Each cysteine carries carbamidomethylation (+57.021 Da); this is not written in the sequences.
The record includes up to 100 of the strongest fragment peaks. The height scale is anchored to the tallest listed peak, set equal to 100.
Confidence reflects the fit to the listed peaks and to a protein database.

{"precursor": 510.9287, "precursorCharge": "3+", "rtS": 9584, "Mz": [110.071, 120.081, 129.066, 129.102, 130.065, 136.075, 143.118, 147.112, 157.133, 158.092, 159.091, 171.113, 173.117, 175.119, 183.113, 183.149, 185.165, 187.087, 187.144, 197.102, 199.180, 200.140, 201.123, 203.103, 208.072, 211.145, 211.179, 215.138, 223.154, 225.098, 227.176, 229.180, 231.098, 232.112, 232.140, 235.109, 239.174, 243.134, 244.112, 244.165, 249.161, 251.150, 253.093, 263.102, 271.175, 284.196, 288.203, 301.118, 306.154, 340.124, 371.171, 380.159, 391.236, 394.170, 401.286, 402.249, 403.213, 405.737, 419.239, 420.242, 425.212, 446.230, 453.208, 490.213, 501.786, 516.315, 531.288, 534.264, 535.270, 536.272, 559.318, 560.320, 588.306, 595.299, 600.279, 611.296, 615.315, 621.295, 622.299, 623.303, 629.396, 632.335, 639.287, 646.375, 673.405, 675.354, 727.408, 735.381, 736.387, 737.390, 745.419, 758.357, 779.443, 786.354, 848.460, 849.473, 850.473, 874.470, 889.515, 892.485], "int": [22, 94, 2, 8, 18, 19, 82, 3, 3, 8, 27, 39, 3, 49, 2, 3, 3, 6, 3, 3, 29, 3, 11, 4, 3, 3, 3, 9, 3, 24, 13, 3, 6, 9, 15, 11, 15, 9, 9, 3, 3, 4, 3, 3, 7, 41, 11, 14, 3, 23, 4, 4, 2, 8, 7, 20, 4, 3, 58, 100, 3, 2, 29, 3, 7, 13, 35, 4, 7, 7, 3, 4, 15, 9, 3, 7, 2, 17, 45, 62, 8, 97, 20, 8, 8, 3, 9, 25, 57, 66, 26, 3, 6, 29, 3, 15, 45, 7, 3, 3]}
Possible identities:
- SHDLWFLTENIR (0.99)
PTMs: none
Elemental formula: C70H103N19O20
Intensity explained: 35%
Backbone bonds with an ion: 10 of 11
Stretches of unproven order: S1-H2
What each peak is: {"175.119": "y1", "288.203": "y2", "402.249": "y3", "531.288": "y4", "632.335": "y5", "745.419": "y6", "892.485": "y7", "225.098": "b2", "340.124": "b3", "453.208": "b4", "639.287": "b5", "786.354": "b6", "158.092": "y1-NH3", "271.175": "y2-NH3", "727.408": "y6-H2O", "874.470": "y7-H2O", "197.102": "a2", "425.212": "a4", "611.296": "a5", "758.357": "a6", "560.320": "int(LWFL)", "110.071": "imm H", "120.081": "imm F", "159.091": "imm W"}

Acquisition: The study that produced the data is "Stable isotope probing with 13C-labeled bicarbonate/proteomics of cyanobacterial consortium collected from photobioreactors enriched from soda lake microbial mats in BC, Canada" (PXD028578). Origin (species): Phormidium sp. OSCR. Experimental condition: material: cell pellet; treatment: 13C-bicarbonate (2% 13C); setting: stirred photobioreactor, 16:8 h light:dark. Proteins were proteolysed with trypsin. How were the spectra acquired? On Q Exactive, using HCD.